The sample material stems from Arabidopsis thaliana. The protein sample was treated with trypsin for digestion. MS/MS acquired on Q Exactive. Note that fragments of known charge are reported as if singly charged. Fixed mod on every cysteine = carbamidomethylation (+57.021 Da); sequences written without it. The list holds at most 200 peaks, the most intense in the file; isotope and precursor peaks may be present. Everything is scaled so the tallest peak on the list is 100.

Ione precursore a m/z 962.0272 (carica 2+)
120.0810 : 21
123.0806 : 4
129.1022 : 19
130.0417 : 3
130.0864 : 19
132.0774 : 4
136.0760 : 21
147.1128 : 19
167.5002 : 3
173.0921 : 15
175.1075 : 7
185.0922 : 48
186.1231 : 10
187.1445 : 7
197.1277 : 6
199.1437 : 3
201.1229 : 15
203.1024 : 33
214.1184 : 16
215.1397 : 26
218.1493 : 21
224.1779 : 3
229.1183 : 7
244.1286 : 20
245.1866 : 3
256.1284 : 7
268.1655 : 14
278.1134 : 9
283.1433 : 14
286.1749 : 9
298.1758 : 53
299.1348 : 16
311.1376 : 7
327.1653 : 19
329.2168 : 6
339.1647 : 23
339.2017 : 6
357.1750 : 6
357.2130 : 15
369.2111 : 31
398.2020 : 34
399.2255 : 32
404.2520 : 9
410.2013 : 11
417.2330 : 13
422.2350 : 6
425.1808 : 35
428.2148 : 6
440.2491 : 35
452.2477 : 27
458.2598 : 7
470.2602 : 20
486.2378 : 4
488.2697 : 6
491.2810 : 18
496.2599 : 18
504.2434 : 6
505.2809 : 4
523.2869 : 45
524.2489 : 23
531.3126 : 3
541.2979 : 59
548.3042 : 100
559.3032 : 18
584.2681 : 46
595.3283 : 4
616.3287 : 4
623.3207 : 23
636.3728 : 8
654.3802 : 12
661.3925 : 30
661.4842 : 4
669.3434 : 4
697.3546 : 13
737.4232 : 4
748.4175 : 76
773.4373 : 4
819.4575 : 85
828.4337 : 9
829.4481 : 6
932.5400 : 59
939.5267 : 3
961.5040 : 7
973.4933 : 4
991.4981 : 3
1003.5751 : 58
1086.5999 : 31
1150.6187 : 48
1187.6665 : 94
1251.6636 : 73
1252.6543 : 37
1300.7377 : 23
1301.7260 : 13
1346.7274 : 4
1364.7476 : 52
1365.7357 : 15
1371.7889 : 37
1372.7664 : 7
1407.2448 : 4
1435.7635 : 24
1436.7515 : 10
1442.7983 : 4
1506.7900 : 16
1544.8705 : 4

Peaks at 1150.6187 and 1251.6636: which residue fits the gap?
The difference is 101.0449, which corresponds to threonine (T), residue mass 101.0477.

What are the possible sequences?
{"TTLTAALTM[Oxidation]ALASIGSSVAK": 0.99}

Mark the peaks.
147.11 y1
218.15 y2
404.25 y4
491.28 y5
548.30 y6
661.39 y7
748.42 y8
819.46 y9
932.54 y10
1003.58 y11
1150.62 y12
1251.66 y13
1364.75 y14
1435.76 y15
1506.79 y16
203.10 b2
417.23 b4
488.27 b5
559.30 b6
773.44 b8
991.50 b10
129.10 y1-H2O
130.09 y1-NH3
201.12 y2-NH3
458.26 y10-NH3++
1187.67 y13-CH4SO
1300.74 y14-CH4SO
1346.73 y14-H2O
1371.79 y15-CH4SO
185.09 b2-H2O
298.18 b3-H2O
399.23 b4-H2O
470.26 b5-H2O
541.30 b6-H2O
654.38 b7-H2O
973.49 b10-H2O
1086.60 b11-H2O
175.11 a2
531.31 a6
173.09 internal TA
187.14 internal TL-CO
197.13 internal TL-H2O
215.14 internal TL
244.13 internal TAA
268.17 internal LTA-H2O
286.17 internal LTA
357.21 internal LTAA